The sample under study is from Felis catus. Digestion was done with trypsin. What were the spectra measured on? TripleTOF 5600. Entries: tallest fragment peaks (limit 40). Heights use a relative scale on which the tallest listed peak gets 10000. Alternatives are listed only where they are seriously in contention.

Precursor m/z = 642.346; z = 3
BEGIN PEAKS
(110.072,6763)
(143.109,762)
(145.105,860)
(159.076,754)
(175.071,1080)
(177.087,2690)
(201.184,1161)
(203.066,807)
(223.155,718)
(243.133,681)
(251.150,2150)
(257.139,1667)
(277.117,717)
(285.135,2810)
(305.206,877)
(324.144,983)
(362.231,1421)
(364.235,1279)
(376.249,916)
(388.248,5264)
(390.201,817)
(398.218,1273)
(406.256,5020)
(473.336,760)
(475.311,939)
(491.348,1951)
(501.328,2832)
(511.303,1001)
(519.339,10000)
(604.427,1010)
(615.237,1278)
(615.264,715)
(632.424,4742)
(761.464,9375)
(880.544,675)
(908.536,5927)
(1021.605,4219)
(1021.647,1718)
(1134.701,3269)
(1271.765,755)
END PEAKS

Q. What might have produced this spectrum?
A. (itraq8)-TLIEFLLHFSQDSA 0.99

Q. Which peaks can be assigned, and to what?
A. [(177.087, "y2"), (406.256, "b1"), (519.339, "b2"), (632.424, "b3"), (761.464, "b4"), (908.536, "b5"), (1021.605, "b6"), (1134.701, "b7"), (1271.765, "b8"), (159.076, "y2-H2O"), (501.328, "b2-H2O"), (491.348, "a2"), (604.427, "a3"), (880.544, "a5"), (175.071, "DS-CO internal"), (203.066, "DS internal"), (223.155, "LH-CO internal"), (243.133, "IE internal"), (251.150, "LH internal"), (257.139, "HF-CO internal"), (277.117, "EF internal"), (285.135, "HF internal"), (390.201, "IEF internal"), (398.218, "LHF internal"), (110.072, "imm H")]

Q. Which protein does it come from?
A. Cytosol aminopeptidase (LAP3, A0ABI7ZES9), residues 524 to 537.

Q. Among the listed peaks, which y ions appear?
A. y2.

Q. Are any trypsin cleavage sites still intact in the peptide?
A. No missed cleavages.

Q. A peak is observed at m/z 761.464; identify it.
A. m/z 761.464, ion b4, the first 4 residues (TLIE), charge 1+.